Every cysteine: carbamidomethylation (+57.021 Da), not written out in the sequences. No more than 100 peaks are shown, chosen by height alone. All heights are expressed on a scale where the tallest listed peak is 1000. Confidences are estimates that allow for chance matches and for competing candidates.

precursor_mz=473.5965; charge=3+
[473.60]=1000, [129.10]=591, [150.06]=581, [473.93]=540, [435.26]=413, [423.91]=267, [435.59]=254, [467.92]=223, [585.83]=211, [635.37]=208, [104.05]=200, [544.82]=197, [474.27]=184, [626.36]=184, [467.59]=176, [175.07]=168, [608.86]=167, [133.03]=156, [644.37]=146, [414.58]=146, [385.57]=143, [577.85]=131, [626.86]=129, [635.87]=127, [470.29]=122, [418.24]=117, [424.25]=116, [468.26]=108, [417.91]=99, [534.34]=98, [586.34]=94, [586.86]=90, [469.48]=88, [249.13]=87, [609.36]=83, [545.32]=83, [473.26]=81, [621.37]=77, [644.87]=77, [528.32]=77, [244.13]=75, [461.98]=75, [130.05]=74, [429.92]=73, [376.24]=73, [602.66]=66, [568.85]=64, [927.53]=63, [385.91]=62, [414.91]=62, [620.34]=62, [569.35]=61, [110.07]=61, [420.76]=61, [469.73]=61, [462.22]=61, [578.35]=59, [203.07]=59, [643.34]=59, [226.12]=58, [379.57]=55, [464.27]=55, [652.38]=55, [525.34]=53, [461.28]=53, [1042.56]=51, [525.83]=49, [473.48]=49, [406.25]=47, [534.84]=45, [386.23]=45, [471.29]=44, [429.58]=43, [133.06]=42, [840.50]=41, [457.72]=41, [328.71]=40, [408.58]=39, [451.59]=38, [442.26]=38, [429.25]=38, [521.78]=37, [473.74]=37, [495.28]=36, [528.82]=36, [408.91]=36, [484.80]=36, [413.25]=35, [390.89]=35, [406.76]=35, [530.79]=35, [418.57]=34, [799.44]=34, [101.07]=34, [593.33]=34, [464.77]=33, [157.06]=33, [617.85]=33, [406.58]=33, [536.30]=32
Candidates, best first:
1. DSKVRNVKDKVM - near certain
PTMs: none | Elemental formula: C59H107N19O19S | Calculated mass: 1417.7711 Da | Precursor mass error: -2.4 ppm | Backbone bonds with an ion: 9 of 11 | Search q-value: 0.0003 | Taxon: Homo sapiens | Neutral mass: 1417.768 Da
Assignments: 150.06 = y1, 249.13 = y2, 620.34 = y5, 495.28 = y8^2+, 544.82 = y9^2+, 608.86 = y10^2+, 406.25 = y10^3+, 652.38 = y11^2+, 435.26 = y11^3+, 203.07 = b2, 799.44 = b7, 927.53 = b8, 464.27 = b8^2+, 1042.56 = b9, 521.78 = b9^2+, 585.83 = b10^2+, 635.37 = b11^2+, 536.30 = y9-17^2+, 626.36 = b11-18^2+, 175.07 = a2, 467.59 = precursor-18^3+, 467.92 = precursor-17^3+, 473.60 = precursor^3+, 471.29 = int(VKDK), 104.05 = M immonium, 406.58 = y10^3+ 13C, 435.59 = y11^3+ 13C, 464.77 = b8^2+ 13C, 468.26 = precursor-17^3+ 13C, 473.93 = precursor^3+ 13C, 474.27 = precursor^3+ 13C2, 545.32 = y9^2+ 13C, 586.34 = b10^2+ 13C, 609.36 = y10^2+ 13C, 626.86 = b11-18^2+ 13C, 635.87 = b11^2+ 13C

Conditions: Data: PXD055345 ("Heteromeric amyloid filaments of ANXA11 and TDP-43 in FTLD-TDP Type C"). Sample source (organism): Homo sapiens. Enzyme: chymotrypsin. Acquired on Q Exactive Plus with HCD.